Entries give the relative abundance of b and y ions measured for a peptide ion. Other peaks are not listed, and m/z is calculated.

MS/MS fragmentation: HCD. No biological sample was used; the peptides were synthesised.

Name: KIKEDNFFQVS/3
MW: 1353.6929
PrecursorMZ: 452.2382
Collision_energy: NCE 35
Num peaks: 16
106.050 999 y1
205.118 190 y2
242.186 140 b2
364.701 40 b6²⁺
370.281 30 b3
438.235 240 b7²⁺
480.245 40 y4
499.324 40 b4
511.769 120 b8²⁺
575.798 70 b9²⁺
614.351 60 b5
625.332 110 b10²⁺
728.394 80 b6
875.462 240 b7
1022.531 80 b8
1150.589 20 b9

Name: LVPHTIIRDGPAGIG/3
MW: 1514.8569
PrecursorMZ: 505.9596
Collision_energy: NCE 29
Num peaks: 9
189.123 78 y2
213.160 137 b2
551.822 98 b10²⁺
603.833 39 y12²⁺
635.867 118 b12²⁺
652.359 137 y13²⁺
664.378 999 b13²⁺
720.920 20 b14²⁺
1069.600 39 y11

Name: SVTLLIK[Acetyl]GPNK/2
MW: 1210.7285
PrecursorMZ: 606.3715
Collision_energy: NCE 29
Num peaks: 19
147.113 40 y1
187.108 390 b2
261.156 20 y2
288.155 390 b3
349.713 10 y6²⁺
358.208 140 y3
401.239 220 b4
406.255 90 y7²⁺
415.230 769 y4
462.797 30 y8²⁺
513.321 50 y9²⁺
514.324 160 b5
585.336 689 y5
627.408 30 b6
698.420 969 y6
797.513 20 b7
811.504 999 y7
924.588 330 y8
1025.635 639 y9

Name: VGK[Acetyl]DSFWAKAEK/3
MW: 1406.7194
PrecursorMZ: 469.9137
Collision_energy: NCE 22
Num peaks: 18
147.113 30 y1
157.097 60 b2
327.203 70 b3
347.193 20 y3
366.706 30 y6²⁺
440.240 10 y7²⁺
442.230 20 b4
475.287 30 y4
483.756 60 y8²⁺
541.269 180 y9²⁺
546.325 60 y5
626.322 260 y10²⁺
631.314 20 b11²⁺
654.833 999 y11²⁺
676.330 20 b6
732.404 40 y6
966.504 20 y8
1081.531 20 y9

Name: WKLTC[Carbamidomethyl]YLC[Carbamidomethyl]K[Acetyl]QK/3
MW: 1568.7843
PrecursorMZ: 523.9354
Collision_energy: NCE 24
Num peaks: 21
147.113 50 y1
275.171 20 y2
303.157 110 y4²⁺
345.176 40 b5²⁺
359.699 150 y5²⁺
426.707 140 b6²⁺
441.231 60 y6²⁺
445.277 130 y3
483.249 40 b7²⁺
521.246 40 y7²⁺
563.265 20 b8²⁺
605.308 999 y4
628.312 20 y9²⁺
689.344 130 b5
692.360 160 y10²⁺
712.347 20 b10²⁺
718.392 360 y5
852.407 280 b6
881.455 130 y6
965.491 50 b7
1041.486 10 y7

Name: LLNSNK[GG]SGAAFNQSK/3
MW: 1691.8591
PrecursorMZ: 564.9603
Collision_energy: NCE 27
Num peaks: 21
147.113 170 y1
227.175 470 b2
234.145 110 y2
312.161 40 y5²⁺
341.218 120 b3
347.680 60 y6²⁺
362.203 60 y3
476.246 320 y4
500.265 70 b9²⁺
576.294 160 y10²⁺
623.315 689 y5
633.315 270 y11²⁺
676.831 450 y12²⁺
694.352 879 y6
733.853 999 y13²⁺
765.389 250 y7
790.395 480 y14²⁺
822.410 629 y8
909.442 559 y9
999.522 100 b9
1151.580 80 y10

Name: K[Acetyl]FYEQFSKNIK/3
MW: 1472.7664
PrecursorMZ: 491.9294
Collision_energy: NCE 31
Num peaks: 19
147.113 959 y1
260.197 200 y2
295.187 60 y5²⁺
318.181 589 b2
368.721 140 y6²⁺
374.240 310 y3
432.751 180 y7²⁺
481.245 370 b3
497.272 200 y8²⁺
502.335 120 y4
578.803 999 y9²⁺
589.367 589 y5
607.796 40 b9²⁺
610.287 330 b4
652.338 669 y10²⁺
736.435 569 y6
738.346 160 b5
864.494 240 y7
993.536 270 y8

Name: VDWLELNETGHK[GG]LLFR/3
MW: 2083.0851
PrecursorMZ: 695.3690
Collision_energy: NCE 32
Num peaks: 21
175.119 210 y1
215.103 110 b2
322.187 110 y2
401.182 270 b3
435.271 130 y3
464.280 70 y6²⁺
492.791 70 y7²⁺
543.314 160 y8²⁺
548.355 170 y4
643.309 130 b5
664.857 320 y10²⁺
721.399 470 y11²⁺
785.920 999 y12²⁺
790.493 170 y5
842.462 739 y13²⁺
927.552 120 y6
935.502 220 y14²⁺
984.574 290 y7
993.016 270 y15²⁺
1085.621 320 y8
1214.664 120 y9

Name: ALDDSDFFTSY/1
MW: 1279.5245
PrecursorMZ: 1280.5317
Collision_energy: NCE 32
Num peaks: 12
182.081 80 y1
185.128 380 b2
269.113 260 y2
300.155 420 b3
370.161 230 y3
415.182 390 b4
502.214 360 b5
517.229 300 y4
617.241 999 b6
764.310 919 b7
911.378 280 b8
1012.426 110 b9